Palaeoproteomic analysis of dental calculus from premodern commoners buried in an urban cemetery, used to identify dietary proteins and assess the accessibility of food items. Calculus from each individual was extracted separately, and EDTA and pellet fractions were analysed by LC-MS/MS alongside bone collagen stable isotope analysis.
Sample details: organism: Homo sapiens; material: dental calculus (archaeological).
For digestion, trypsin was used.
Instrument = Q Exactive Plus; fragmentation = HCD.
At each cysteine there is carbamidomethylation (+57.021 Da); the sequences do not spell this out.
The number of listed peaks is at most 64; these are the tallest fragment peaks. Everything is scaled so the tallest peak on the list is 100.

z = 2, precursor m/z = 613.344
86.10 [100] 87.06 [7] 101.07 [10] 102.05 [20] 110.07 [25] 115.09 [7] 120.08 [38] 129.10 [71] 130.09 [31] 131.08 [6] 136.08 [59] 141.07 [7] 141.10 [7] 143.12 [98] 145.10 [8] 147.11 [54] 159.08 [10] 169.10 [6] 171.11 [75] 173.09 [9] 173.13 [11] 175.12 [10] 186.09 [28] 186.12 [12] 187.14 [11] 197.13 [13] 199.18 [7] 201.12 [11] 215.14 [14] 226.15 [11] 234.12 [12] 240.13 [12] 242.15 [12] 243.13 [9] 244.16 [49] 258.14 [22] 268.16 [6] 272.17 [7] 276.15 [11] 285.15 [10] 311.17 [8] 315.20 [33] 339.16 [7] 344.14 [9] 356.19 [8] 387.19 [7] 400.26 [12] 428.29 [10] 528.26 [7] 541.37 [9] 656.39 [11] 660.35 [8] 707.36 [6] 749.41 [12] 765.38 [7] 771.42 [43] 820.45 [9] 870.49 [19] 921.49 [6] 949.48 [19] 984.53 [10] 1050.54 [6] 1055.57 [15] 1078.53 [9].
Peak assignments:
147.11,y1
244.16,y2
315.20,y3
428.29,y4
541.37,y5
656.39,y6
771.42,y7
870.49,y8
984.53,y9
1055.57,y10
171.11,b2
242.15,b3
356.19,b4
129.10,y1-18
130.09,y1-17
226.15,y2-18
339.16,b4-17
143.12,a2
141.10,internal AP-28
169.10,internal AP
186.09,internal AN
285.15,internal VAN
344.14,internal N[Deamidated]DI
86.10,L/I immonium
87.06,N immonium
Top candidate: AVANVN[Deamidated]DIIAPK - 99%
Calculated monoisotopic mass: 1224.6714 Da
Share of listed intensity explained: 60%
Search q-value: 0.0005
Residues the ladder does not order: A1-V2